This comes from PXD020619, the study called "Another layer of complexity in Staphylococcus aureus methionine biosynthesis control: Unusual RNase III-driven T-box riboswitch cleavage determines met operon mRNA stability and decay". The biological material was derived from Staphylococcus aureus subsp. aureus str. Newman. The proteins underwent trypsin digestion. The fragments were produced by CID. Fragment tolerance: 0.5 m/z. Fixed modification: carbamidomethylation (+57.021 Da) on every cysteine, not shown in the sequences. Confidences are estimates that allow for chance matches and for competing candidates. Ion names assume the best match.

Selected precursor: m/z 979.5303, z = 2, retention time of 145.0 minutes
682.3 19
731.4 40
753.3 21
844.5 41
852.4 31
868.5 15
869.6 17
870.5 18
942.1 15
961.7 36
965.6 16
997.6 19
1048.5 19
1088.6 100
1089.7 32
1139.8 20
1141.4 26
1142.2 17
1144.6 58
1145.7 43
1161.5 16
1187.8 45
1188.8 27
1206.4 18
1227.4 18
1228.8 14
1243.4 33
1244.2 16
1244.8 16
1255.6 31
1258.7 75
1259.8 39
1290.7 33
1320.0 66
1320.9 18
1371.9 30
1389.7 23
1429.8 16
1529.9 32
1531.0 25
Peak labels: y(9) (1088.6); y(11) (1258.7); y(10) (1187.8); y(7) (844.5); y(6) (731.4); y(11) 13C (1259.8); y(14) (1529.9); y(9) 13C (1089.7); y(12) (1371.9); y(10) 13C (1188.8); y(14) 13C (1531.0); b(9)-H2O (682.3); b(11) (870.5); b(12)-H2O (965.6); y(19)-H2O++ (942.1)
Interpretation: GASGGVGTLAVLMLNELGYK(+8.01)
Conf.: 90%
Close rivals: none in contention
Monoisotopic mass: 1957.0434 Da; Matched intensity: 47%; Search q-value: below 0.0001; Protein: Zinc-containing alcohol dehydrogenase superfamily protein (NWMN_2272, A0A0H3KA68); Residues: 159-178; Observed mass: 1957.046 Da